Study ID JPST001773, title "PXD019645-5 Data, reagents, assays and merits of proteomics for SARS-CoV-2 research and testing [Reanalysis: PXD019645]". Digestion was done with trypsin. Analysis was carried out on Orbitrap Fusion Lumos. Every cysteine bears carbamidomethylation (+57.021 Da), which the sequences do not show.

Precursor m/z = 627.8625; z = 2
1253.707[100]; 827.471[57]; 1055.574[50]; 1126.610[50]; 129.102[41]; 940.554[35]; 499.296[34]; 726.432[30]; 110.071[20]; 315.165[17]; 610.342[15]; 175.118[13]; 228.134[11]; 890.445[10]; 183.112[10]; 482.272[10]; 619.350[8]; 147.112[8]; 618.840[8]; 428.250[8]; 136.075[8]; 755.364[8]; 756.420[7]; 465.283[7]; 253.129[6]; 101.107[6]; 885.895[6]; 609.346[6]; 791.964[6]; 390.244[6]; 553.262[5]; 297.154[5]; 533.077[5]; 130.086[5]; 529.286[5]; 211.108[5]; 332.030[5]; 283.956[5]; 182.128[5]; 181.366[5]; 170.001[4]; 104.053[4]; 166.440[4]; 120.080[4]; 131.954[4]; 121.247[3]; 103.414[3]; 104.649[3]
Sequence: KADLTVQPVAGR (near certain)
Modified residues: none
Chemical formula: C54H95N17O17
Precursor mass error: +1.0 ppm
Explained intensity: 52%
Bonds covered: 7 of 11
Precursor neutral mass: 1253.710 Da
Marked peaks: 175.118 -> y1; 499.296 -> y5; 726.432 -> y7; 827.471 -> y8; 940.554 -> y9; 1055.574 -> y10; 1126.610 -> y11; 315.165 -> b3; 428.250 -> b4; 756.420 -> b7; 482.272 -> y5-NH3; 182.128 -> b2-H2O; 183.112 -> b2-NH3; 297.154 -> b3-H2O; 101.107 -> a1; 619.350 -> p-NH3(2+); 228.134 -> int. VQ